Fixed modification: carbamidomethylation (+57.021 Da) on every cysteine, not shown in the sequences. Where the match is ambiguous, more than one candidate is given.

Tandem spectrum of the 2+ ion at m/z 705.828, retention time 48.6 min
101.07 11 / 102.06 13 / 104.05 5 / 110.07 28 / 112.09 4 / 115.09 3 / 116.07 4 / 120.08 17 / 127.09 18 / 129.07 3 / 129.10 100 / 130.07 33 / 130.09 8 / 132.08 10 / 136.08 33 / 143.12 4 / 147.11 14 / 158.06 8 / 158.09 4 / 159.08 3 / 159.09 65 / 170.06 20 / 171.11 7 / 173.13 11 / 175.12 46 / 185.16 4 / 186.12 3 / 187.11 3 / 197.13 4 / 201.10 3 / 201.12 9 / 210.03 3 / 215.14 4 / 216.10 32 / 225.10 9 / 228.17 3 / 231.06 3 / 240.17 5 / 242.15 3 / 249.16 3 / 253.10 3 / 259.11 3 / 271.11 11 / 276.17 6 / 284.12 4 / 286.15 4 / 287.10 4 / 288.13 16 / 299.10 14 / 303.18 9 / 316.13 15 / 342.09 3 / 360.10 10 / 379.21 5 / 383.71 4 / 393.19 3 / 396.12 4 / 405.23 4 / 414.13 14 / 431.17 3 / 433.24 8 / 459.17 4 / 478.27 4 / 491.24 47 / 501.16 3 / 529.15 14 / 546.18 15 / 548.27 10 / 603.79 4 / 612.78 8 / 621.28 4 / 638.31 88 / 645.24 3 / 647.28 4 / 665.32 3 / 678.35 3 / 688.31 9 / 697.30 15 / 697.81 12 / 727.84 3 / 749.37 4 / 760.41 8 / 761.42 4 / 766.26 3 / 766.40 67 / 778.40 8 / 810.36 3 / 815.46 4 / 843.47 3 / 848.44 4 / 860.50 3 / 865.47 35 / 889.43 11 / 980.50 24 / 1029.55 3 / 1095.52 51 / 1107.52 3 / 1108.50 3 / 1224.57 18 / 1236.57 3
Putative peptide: WEDDVKFGMQR
Estimated probability: 99%
Modifications: none
Matched intensity: 50%
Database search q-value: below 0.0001
From protein: Lipoxygenase domain-containing protein (DPMN_013206, A0A9D4S276)
Protein's organism: Dreissena polymorpha
Measured neutral mass: 1409.641 Da
Order taken from the database: G8-M9
Explained peaks:
y1 175.12
y2 303.18
y4 491.24
y5 638.31
y6 766.40
y6^2 383.71
y7 865.47
y7^2 433.24
y8 980.50
y9 1095.52
y9^2 548.27
y10 1224.57
y10^2 612.78
b2 316.13
b4 546.18
y1-NH3 158.09
y2-NH3 286.15
y5-NH3 621.28
y7-NH3 848.44
y10-H2O^2 603.79
a2 288.13
internal VK 228.17
internal DD 231.06
internal EDD 360.10
internal EDDV 459.17
Q immonium 101.07
E immonium 102.06
M immonium 104.05
R-NH3 immonium 112.09
F immonium 120.08
W immonium 159.09

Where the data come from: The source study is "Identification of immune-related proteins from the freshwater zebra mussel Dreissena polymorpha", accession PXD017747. Organism of origin: Dreissena polymorpha. Proteolysis: trypsin. The instrument in this experiment was Q Exactive HF.